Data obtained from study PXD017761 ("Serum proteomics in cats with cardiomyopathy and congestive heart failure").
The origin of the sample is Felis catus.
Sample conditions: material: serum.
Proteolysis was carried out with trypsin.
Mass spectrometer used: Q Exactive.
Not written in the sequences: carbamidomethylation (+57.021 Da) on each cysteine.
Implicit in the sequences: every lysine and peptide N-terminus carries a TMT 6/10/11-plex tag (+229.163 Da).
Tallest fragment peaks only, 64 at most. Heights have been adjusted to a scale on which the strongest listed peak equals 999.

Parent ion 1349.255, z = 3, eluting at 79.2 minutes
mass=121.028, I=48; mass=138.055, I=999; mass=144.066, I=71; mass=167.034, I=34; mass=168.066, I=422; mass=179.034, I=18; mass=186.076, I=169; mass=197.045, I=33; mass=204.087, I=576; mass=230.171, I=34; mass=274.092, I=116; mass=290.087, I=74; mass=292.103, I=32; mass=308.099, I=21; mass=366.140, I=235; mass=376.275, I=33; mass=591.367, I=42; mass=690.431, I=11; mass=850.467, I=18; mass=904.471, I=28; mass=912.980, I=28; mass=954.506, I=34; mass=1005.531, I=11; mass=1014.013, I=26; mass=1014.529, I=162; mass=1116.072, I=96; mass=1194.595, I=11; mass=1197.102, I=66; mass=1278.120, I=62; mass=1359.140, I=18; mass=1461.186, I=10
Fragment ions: 138.055 (HexNAc fragment oxonium) | 144.066 (HexNAc fragment oxonium) | 168.066 (HexNAc-2H2O oxonium) | 186.076 (HexNAc-H2O oxonium) | 204.087 (HexNAc oxonium) | 230.171 (tag ion) | 274.092 (NeuAc-H2O oxonium) | 290.087 (NeuGc-H2O oxonium) | 292.103 (NeuAc oxonium) | 308.099 (NeuGc oxonium) | 366.140 (HexHexNAc oxonium) | 376.275 (y1) | 591.367 (y4) | 690.431 (y5) | 850.467 (y6) | 912.980 (Y0²⁺) | 1014.529 (Y1²⁺) | 1116.072 (Y2²⁺) | 1194.595 (y9) | 1197.102 (Y3²⁺) | 1278.120 (Y4²⁺) | 1359.140 (Y5²⁺)
Putative IDs:
* N(HexNAc4Hex5NeuAc1NeuGc1)SSLCALCVGSAK | 90%
PTMs: an N-glycan of composition HexNAc4Hex5NeuAc1NeuGc1 on N1; Elemental formula: C154[13C]8H271N25[15N]2O86S2; Monoisotopic mass: 4044.7313 Da; Share of listed intensity explained: 93%; Backbone bonds with an ion: 5 of 12; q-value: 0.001; Source protein: Serotransferrin (TF, A0ABI7XZV6); Species: Felis catus; Neutral mass: 4044.743 Da; Order taken from the database: N1-L4, C5-L7, G10-A12